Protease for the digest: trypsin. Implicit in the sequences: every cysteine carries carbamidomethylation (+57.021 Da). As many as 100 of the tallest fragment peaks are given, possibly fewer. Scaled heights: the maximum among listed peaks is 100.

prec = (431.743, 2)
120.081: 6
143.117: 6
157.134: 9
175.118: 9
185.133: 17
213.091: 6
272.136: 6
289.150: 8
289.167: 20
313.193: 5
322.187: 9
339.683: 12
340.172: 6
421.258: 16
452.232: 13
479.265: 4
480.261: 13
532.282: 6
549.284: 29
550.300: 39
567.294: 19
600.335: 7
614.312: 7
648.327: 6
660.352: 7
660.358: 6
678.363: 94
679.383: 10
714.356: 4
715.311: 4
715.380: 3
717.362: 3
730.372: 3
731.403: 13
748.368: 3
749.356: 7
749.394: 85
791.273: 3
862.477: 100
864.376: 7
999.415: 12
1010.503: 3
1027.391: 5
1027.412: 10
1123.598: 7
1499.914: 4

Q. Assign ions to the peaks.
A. y1 +R 175.12, y2 +F 322.19, y3 +V 421.26, y4 +E 550.30, y5 +Q 678.36, y5(2+) 339.68, y6 +A 749.39, b3 +IAQ 313.19, y4-H2O 532.28, y5-H2O 660.35, a2 157.13, p 862.48, imm(F) 120.08

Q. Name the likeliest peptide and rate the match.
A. IAQEVFR
Probability: 0.99

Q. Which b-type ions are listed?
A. b3.

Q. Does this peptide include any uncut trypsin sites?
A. Zero.

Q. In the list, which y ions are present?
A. y1, y2, y3, y4, y5 and y6.